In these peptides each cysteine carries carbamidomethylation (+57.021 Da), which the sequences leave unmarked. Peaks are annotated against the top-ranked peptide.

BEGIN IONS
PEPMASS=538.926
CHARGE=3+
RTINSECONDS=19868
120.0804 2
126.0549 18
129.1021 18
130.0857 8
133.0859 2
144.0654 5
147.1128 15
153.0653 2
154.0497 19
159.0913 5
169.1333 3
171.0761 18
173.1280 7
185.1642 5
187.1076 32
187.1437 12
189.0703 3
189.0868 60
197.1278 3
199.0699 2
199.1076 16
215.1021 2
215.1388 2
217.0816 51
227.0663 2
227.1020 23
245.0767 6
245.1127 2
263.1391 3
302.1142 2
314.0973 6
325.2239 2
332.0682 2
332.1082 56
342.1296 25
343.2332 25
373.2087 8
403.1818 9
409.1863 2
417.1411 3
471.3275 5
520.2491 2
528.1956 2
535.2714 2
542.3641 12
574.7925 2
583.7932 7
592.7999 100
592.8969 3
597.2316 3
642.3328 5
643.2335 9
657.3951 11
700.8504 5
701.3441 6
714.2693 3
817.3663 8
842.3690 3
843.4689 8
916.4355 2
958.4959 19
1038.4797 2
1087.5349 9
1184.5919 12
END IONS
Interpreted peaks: y1 +K 147.1128, y3 +PV 343.2332, y4 +K 471.3275, y5 +A 542.3641, y6 +D 657.3951, y7 +W 843.4689, y8 +D 958.4959, y9 +E 1087.5349, y10 +P 1184.5919, y10^2+ 592.7999, y11^2+ +V 642.3328, b2 +SE 217.0816, b3 +D 332.1082, y1-H2O 129.1021, y1-NH3 130.0857, y3-H2O 325.2239, y9-H2O^2+ 535.2714, y10-H2O^2+ 583.7932, b2-H2O 199.0699, b3-H2O 314.0973, a2 189.0868, int(VP-CO) 169.1333, int(DV-CO) 187.1076, int(VP) 197.1278, int(PE-CO) 199.1076, int(DV) 215.1021, int(ED-H2O) 227.0663, int(PE) 227.1020, int(ED) 245.0767, int(DW) 302.1142, int(PED) 342.1296, int(DWD) 417.1411, int(PEDWD) 643.2335, int(PEDWDA) 714.2693, W immonium 159.0913
Assignment: SEDVPEDWDAKPVK
Reliability: 0.99
Modifications: none; Explained intensity: 78%; From protein: Protein disulfide-isomerase (TRIADDRAFT_52862, B3RMN2); Order not shown by the fragments: S1-E2, P12-V13

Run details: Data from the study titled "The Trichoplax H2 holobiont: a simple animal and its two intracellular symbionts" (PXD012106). Organism(s): Trichoplax sp. H2. The sample: material: whole animals. Enzyme used for proteolysis: trypsin. Instrument = Q Exactive; fragmentation = HCD.